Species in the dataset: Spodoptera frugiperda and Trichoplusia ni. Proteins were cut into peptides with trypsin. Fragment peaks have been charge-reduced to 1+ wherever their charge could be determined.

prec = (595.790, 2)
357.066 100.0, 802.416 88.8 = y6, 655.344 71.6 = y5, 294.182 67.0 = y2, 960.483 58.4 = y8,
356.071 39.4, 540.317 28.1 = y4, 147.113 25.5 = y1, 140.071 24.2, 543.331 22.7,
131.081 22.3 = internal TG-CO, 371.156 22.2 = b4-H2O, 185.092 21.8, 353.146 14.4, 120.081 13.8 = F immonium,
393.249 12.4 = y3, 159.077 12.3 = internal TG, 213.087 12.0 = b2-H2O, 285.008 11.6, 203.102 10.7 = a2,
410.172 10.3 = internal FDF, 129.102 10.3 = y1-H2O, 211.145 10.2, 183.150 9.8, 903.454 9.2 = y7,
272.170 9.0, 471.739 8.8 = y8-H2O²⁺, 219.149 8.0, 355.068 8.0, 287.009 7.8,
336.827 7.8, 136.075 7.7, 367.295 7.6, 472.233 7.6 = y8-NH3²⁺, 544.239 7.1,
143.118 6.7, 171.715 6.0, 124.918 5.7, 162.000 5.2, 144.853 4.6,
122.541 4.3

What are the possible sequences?
ETGTFDFVFK (prob. 0.99)

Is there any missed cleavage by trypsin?
No site was missed.

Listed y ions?
y1, y2, y3, y4, y5, y6, y7 and y8.

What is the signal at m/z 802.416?
Ion: y6. m/z: 802.416. Corresponds to the last 6 residues (FDFVFK), charge 1+.